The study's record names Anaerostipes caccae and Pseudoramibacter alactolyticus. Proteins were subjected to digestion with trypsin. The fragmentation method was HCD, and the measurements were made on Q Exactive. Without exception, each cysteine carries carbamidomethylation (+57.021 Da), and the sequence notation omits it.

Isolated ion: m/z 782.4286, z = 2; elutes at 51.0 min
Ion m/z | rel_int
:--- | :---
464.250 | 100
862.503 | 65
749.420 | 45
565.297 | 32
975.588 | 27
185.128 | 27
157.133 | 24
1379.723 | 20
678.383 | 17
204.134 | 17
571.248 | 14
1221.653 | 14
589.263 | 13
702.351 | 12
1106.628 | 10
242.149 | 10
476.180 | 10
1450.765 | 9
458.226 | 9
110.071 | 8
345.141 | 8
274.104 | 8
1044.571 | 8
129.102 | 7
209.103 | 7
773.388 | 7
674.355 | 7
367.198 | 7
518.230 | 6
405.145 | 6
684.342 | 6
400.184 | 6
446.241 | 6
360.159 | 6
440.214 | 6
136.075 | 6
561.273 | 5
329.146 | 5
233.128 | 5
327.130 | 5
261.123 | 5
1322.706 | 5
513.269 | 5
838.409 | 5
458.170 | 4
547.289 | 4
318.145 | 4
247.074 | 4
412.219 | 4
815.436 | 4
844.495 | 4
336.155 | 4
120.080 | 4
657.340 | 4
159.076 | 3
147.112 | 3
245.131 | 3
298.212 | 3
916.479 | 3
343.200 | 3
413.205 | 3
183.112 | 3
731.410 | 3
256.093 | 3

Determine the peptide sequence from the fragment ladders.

In neutral form, the 2+ precursor at m/z 782.4286 has a mass of 1562.843 Da.

y series, C-terminal residue first, counted from water plus a proton (19.018):
y1 147.112: +128.094 = K
y2 204.134: +57.022 = G
y3 367.198: +163.064 = Y
y4 464.250: +97.052 = P
y5 565.297: +101.047 = T
y6 678.383: +113.086 = L/I
y7 749.420: +71.037 = A
y8 862.503: +113.083 = L/I
y9 975.588: +113.085 = L/I
y10 1106.628: +131.040 = M
y11 1221.653: +115.025 = D
y12 1322.706: +101.053 = T
y13 1379.723: +57.017 = G
y14 1450.765: +71.042 = A
Delta mass, final y ion to intact peptide (MH+): 113.08 = L/I

b series from the N-terminal end, starting value H+ (1.007):
b2 185.128: +184.121 = a gap that fits A + L/I (order open)
b3 242.149: +57.021 = G
b4 343.200: +101.051 = T
b5 458.226: +115.026 = D
b6 589.263: +131.037 = M
b7 702.351: +113.088 = L/I
b8 815.436: +113.085 = L/I

The peptide matched here is IAGTDMIIALTPYGK; its mass is calculated as 1562.838 Da. These steps cannot tell L from I.

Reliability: 0.99
Ions assigned: 147.112 y1, 204.134 y2, 367.198 y3, 464.250 y4, 565.297 y5, 678.383 y6, 749.420 y7, 862.503 y8, 975.588 y9, 1106.628 y10, 1221.653 y11, 1322.706 y12, 1379.723 y13, 1450.765 y14, 185.128 b2, 242.149 b3, 343.200 b4, 458.226 b5, 589.263 b6, 702.351 b7, 815.436 b8, 129.102 y1-H2O, 446.241 y4-H2O, 547.289 y5-H2O, 731.410 y7-H2O, 844.495 y8-H2O, 440.214 b5-H2O, 571.248 b6-H2O, 684.342 b7-H2O, 157.133 a2, 561.273 a6, 674.355 a7, 159.076 int(GT), 233.128 int(PY-CO), 245.131 int(MI), 247.074 int(DM), 256.093 int(GTD-H2O), 261.123 int(PY), 274.104 int(GTD), 298.212 int(IIA), 318.145 int(PYG), 345.141 int(AGTD), 360.159 int(DMI), 405.145 int(GTDM), 136.075 immonium Y